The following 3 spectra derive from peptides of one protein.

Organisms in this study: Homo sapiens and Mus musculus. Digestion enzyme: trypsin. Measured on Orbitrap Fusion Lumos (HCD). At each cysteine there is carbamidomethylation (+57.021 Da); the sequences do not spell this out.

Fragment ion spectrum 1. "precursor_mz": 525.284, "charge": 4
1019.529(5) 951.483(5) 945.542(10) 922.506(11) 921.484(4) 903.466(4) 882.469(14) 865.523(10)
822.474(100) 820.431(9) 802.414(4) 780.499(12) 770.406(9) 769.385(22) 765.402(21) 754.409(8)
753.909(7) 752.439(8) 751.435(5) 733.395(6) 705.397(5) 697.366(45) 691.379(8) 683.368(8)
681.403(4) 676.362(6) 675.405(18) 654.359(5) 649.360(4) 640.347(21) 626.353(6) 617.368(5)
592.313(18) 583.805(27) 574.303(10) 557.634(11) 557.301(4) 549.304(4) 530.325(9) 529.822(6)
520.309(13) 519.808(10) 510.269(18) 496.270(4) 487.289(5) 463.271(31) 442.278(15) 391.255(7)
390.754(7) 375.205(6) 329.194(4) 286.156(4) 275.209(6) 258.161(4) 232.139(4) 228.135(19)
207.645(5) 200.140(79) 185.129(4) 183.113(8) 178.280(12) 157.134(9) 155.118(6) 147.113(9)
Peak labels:
- 147.113: y1
- 232.139: y4²⁺
- 275.209: y2
- 329.194: b3
- 375.205: int FLN
- 442.278: b4
- 463.271: y4
- 510.269: b9²⁺
- 574.303: y5-H2O
- 583.805: b10²⁺
- 592.313: y5
- 640.347: b11²⁺
- 654.359: b6
- 676.362: y17³⁺
- 697.366: b12²⁺
- 705.397: y6
- 753.909: b13²⁺
- 754.409: b13²⁺ isotope
- 769.385: b7
- 802.414: y7-NH3
- 882.469: b8
- 1019.529: b9
Best hit: ARTLPDDLHFLNLEGMKK - 0.99

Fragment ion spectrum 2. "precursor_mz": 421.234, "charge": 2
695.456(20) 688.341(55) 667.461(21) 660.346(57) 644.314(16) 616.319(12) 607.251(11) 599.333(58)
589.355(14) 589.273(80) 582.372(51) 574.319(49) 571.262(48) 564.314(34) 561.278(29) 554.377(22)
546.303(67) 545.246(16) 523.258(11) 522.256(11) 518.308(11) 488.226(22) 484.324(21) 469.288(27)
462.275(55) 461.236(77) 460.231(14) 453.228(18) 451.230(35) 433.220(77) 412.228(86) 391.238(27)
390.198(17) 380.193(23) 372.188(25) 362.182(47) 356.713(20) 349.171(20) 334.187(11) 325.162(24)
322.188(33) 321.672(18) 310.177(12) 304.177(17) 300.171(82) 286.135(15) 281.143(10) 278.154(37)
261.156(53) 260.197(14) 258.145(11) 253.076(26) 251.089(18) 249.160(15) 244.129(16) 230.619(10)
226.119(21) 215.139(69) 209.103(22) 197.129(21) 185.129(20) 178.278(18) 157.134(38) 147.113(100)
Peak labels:
- 147.113: y1
- 157.134: int AL-CO
- 185.129: int AL
- 209.103: int HA
- 215.139: a2
- 226.119: b4²⁺
- 278.154: y2
- 300.171: y5²⁺
- 322.188: int LHA
- 356.713: y6²⁺
- 362.182: b3-H2O
- 380.193: b3
- 391.238: y3
- 412.228: precursor-H2O²⁺
- 433.220: b4-H2O
- 451.230: b4
- 453.228: int HALM
- 462.275: y4
- 546.303: b5-H2O
- 564.314: b5
- 599.333: y5
Best hit: ELHALMK - 0.99

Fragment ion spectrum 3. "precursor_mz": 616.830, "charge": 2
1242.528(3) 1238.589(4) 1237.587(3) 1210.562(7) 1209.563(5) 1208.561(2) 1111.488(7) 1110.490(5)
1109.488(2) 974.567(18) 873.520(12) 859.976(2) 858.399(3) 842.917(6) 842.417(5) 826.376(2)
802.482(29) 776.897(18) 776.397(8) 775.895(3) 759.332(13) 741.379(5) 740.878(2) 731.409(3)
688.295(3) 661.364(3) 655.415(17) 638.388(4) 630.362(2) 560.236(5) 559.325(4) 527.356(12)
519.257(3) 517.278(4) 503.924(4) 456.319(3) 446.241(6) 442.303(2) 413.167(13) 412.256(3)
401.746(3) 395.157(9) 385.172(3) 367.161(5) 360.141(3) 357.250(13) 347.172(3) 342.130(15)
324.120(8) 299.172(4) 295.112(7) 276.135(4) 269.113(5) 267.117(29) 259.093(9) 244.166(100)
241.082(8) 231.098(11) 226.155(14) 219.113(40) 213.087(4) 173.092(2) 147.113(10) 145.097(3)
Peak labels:
- 145.097: int TA-CO
- 147.113: y1
- 173.092: int TA
- 219.113: int AF
- 226.155: y2-H2O
- 231.098: a2
- 241.082: b2-H2O
- 244.166: y2
- 259.093: b2
- 276.135: int FQ
- 299.172: int QAV
- 342.130: b3-H2O
- 347.172: int AFQ
- 357.250: y3
- 360.141: b3
- 401.746: y7²⁺
- 412.256: int QAVI
- 413.167: b4-H2O
- 446.241: int FQAV
- 456.319: y4
- 527.356: y5
- 560.236: b5-H2O
- 638.388: y6-NH3
- 655.415: y6
- 688.295: b6-H2O
- 759.332: b7-H2O
- 802.482: y7
- 858.399: b8-H2O
- 873.520: y8
- 974.567: y9
Best hit: EETAFQAVIPK - 0.99

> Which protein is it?
5'-3' DNA helicase ZGRF1 (ZGRF1, Q86YA3, Homo sapiens).